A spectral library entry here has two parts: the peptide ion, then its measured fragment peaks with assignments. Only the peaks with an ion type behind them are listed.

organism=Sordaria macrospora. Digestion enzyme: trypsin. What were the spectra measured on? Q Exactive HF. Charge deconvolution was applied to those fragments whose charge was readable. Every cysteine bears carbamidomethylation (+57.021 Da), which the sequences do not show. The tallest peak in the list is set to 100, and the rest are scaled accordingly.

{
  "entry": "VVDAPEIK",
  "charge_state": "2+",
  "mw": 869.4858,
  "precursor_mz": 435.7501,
  "mz_values": [72.08,171.15,86.10,672.36,260.20,486.29,199.14,70.07,129.10,557.33,147.11,84.08,130.09,771.42,340.19],
  "intensity_values": [100,73,55,30,19,19,18,17,15,15,14,12,8,7,6],
  "assignment": ["imm. V","a2","imm. L/I","y6","y2","y4","b2","imm. P","y1-H2O","y5","y1","imm. K-NH3","y1-NH3","y7","internal PEI"]
}
Certainty: very strong

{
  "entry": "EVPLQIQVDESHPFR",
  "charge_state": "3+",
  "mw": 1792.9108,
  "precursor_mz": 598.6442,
  "mz_values": [419.24,183.15,339.20,201.12,1114.53,887.40,1096.51,986.47,1338.65,1227.61,242.15,1565.81,211.14,643.33,772.38,1468.76,556.30,669.33,214.16,175.12,678.34,197.13,229.12,783.41,211.11,308.16,200.14,386.69,278.65,377.69,370.21,225.10,228.14,1548.78,1337.66,402.21],
  "intensity_values": [100,87,84,81,73,72,72,70,60,53,45,42,40,27,27,21,21,21,19,18,13,12,12,11,8,6,5,5,5,4,4,4,4,4,4,3],
  "assignment": ["y3","internal PL-CO","internal PLQ","a2","y9","y7","y9-H2O","y8","y11-NH3","y10","internal LQ","y13","internal PL","y5","y6","y12","y4","y11-H2O^2+","internal LQ-CO","y1","y11^2+","internal VP","b2","y13^2+","b2-H2O","b3-H2O","internal QV-CO","y6^2+","y4^2+","y6-H2O^2+","internal QIQ","internal SH","internal QV","y13-NH3","y11-H2O","y3-NH3"]
}
Certainty: very strong

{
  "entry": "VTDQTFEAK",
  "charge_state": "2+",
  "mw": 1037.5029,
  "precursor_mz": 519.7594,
  "mz_values": [72.08,173.13,838.40,201.12,939.45,218.15,595.31,723.37,129.10,494.26,147.11,347.19,84.08,706.35,183.11,345.14,329.18,327.13,74.06,130.09,378.17,101.07,120.08,921.43,298.14,84.05,102.06,200.14],
  "intensity_values": [100,71,54,40,33,27,24,19,16,15,13,12,12,12,10,10,9,9,8,8,7,6,6,5,5,4,3,2],
  "assignment": ["imm. V","a2","y7","b2","y8","y2","y5","y6","y1-H2O","y4","y1","y3","imm. K-NH3","y6-NH3","b2-H2O","internal TDQ","y3-H2O","internal TDQ-H2O","imm. T","y1-NH3","internal TFE","imm. Q","imm. F","y8-H2O","b3-H2O","imm. E-H2O","imm. E","y2-H2O"]
}
Certainty: very strong

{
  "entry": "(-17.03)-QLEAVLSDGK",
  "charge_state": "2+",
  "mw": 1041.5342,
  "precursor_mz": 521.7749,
  "mz_values": [86.10,519.28,354.17,406.19,425.20,197.13,204.14,225.12,201.09,213.16,618.35,102.06,185.17,689.38,319.16,129.10,173.09,147.11,326.17,84.08,84.05,171.11,501.27,143.12],
  "intensity_values": [100,88,75,54,44,42,41,32,28,28,27,27,21,21,21,21,18,14,11,10,8,7,7,6],
  "assignment": ["imm. L/I","y5","b3","y4","b4","a2","y2","b2","internal EA","internal VL","y6","imm. E","internal VL-CO","y7","y3","y1-H2O","internal EA-CO","y1","a3","imm. K-NH3","a1","internal AV","y5-H2O","internal AV-CO"]
}
Certainty: very strong

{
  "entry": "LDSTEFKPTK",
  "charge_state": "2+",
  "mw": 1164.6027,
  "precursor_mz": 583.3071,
  "mz_values": [129.10,84.08,86.10,147.11,345.21,937.50,229.12,201.12,130.09,850.46,620.38,102.06,749.42,526.77,1052.53,473.31,84.05,101.11,919.48,248.16,120.08,465.20,316.15],
  "intensity_values": [100,85,72,44,44,39,39,36,21,21,18,14,12,11,10,9,8,8,7,7,7,6,6],
  "assignment": ["y1-H2O","imm. K-NH3","imm. L/I","y1","y3","y8","b2","a2","y1-NH3","y7","y5","imm. E","y6","y9^2+","y9","y4","imm. E-H2O","imm. K","y8-H2O","y2","imm. F","internal STEF","b3"]
}
Certainty: very strong